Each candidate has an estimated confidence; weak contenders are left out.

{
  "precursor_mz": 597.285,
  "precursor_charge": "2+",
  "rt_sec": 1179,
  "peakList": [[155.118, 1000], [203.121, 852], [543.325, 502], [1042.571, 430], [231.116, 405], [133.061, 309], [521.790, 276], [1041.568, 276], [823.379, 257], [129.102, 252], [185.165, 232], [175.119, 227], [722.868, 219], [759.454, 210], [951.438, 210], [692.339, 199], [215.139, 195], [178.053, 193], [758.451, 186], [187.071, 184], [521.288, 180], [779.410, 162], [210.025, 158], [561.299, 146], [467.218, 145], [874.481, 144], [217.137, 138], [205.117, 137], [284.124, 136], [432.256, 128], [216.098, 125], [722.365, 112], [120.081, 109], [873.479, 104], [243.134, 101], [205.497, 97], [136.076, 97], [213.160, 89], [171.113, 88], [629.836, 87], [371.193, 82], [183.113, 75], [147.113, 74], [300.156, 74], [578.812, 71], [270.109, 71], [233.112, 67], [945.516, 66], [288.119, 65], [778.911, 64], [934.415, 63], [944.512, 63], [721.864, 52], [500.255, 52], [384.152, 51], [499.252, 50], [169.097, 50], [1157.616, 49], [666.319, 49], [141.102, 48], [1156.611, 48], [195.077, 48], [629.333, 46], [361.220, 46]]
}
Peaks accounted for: 175.119 -> y1; 361.220 -> y3; 432.256 -> y4; 561.299 -> y5; 692.339 -> y6; 823.379 -> y7; 951.438 -> y8; 243.134 -> b2; 371.193 -> b3; 934.415 -> y8-NH3; 467.218 -> y8-H2O^2+; 215.139 -> a2
Top hit: LEQMMEASVR
Chance of being right: 0.99
Mods: none
Chemical formula: C48H84N14O17S2
Intensity explained: 17%
Bond coverage: 7 of 9
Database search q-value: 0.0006
Protein match: Intermembrane lipid transfer protein VPS13C (VPS13C, Q709C8)
Location: 2143-2152
Order not shown by the fragments: L1-E2, S8-V9
Probable second peptide in the scan: VMLGETNPADSKPGTIR, 3+, precursor 595.98. Ions: 231.116 -> b2; 543.325 -> y5; 758.451 -> y7; 873.479 -> y8; 944.512 -> y9; 1041.568 -> y10

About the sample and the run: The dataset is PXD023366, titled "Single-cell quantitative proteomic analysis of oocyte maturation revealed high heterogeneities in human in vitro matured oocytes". Source organism: Homo sapiens. Sample conditions: material: oocyte (single cell); time: germinal vesicle stage; treatment: none (immature). Digestion was done with trypsin. These are HCD spectra acquired on Q Exactive HF.